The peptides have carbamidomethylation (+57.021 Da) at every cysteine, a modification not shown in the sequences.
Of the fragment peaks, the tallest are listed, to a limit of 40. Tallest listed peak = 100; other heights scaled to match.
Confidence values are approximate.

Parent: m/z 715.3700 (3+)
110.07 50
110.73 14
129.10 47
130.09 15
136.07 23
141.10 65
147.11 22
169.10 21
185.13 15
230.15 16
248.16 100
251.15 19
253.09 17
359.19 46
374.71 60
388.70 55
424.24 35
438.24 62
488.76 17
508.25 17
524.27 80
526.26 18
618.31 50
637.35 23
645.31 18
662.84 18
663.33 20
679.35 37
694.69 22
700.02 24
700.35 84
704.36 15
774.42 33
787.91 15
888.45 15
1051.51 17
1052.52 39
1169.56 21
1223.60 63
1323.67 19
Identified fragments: H immonium at 110.07, y_1-H2O at 129.10, y_1-NH3 at 130.09, Y immonium at 136.07, y_1 at 147.11, y_2-H2O at 230.15, y_2 at 248.16, y_3-H2O at 359.19, y_4 at 524.27, y_8 2+ at 526.26, y_5 at 637.35, y_6 at 774.42, y_7 at 888.45, y_8 at 1051.51, y_10 at 1223.60
Interpretation: [Acetyl]-TANKDHLVTAYNHLFETK - fairly confident
Modified residues: acetylation on the N-terminus
Chemical formula: C96H146N26O30
Share of listed intensity explained: 42%
Cleavages seen: 8 of 17
Source protein: Peptidyl-prolyl cis-trans isomerase FKBP3 (FKBP3, Q00688)
Position in protein: 53-70
Species: Homo sapiens
Precursor neutral mass: 2143.088 Da
Order not shown by the fragments: T1-V8, T9-A10, F15-E16

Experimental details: The sample material stems from Homo sapiens. The digestion used trypsin. Peptide fragmentation: HCD.